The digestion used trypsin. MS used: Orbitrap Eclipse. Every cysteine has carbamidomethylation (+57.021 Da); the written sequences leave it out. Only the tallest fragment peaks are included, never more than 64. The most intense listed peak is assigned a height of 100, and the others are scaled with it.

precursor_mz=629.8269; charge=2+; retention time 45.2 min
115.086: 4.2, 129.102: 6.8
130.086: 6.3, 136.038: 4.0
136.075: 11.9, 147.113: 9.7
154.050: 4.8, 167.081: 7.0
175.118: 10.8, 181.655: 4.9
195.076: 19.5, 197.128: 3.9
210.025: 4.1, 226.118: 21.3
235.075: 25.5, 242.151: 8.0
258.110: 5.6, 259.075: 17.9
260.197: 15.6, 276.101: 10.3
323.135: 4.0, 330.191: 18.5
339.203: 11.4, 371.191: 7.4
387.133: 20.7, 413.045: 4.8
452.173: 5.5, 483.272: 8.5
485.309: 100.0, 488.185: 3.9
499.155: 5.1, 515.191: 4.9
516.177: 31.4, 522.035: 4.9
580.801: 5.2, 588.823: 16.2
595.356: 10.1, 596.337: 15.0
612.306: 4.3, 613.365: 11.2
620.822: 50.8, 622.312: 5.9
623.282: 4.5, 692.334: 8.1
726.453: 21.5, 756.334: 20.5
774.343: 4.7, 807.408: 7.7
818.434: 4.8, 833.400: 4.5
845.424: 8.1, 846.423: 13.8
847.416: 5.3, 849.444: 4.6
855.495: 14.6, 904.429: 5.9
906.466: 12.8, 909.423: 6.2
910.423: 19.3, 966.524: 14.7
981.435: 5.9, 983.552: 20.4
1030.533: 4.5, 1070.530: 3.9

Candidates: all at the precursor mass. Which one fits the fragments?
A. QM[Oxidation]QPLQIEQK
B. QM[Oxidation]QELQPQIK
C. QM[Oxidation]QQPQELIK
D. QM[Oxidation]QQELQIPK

B

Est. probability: 99%
What each peak is:
147.113 y1
260.197 y2
485.309 y4
613.365 y5
726.453 y6
855.495 y7
983.552 y8
276.101 b2
774.343 b6
129.102 y1-H2O
130.086 y1-NH3
596.337 y5-NH3
966.524 y8-NH3
483.272 y8-H2O(2+)
259.075 b2-NH3
387.133 b3-NH3
515.191 b4-H2O
516.177 b4-NH3
756.334 b6-H2O
620.822 p-H2O(2+)
226.118 QP internal
242.151 LQ internal
258.110 QE internal
339.203 LQP internal
371.191 QEL internal